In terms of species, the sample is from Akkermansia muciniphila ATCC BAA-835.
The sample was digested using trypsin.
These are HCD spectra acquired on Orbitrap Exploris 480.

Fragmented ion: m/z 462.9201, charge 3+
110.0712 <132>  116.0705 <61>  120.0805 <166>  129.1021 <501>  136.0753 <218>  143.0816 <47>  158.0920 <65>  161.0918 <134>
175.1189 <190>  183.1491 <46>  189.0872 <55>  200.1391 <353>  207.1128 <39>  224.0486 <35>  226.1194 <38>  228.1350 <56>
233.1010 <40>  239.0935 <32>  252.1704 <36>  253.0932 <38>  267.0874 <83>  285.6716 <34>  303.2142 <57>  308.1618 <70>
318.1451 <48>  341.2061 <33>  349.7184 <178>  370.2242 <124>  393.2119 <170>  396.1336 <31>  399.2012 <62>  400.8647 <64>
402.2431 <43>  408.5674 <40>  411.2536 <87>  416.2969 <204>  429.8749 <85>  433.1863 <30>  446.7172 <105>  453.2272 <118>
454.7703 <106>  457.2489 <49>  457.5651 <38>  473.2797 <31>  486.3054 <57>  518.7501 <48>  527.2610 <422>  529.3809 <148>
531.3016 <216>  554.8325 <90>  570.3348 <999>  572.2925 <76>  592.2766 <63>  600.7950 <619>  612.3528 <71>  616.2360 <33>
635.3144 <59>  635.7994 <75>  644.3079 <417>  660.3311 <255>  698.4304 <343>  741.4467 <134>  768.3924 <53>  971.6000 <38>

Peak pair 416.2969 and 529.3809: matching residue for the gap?
The distance between the peaks is 113.0840, which fits the residue mass of leucine or isoleucine (L/I), 113.0841.

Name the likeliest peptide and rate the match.
YDHEANKLLKR
Chance of being right: 99%

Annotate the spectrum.
110.0712 = Imm-H, 136.0753 = Imm-Y, 158.0920 = y1-NH3, 175.1189 = y1, 200.1391 = y3-NH3++, 303.2142 = y2, 370.2242 = y9+++, 408.5674 = y10+++, 416.2969 = y3, 457.2489 = parent-NH3+++, 486.3054 = y8++, 529.3809 = y4, 554.8325 = y9++, 616.2360 = b5, 971.6000 = y8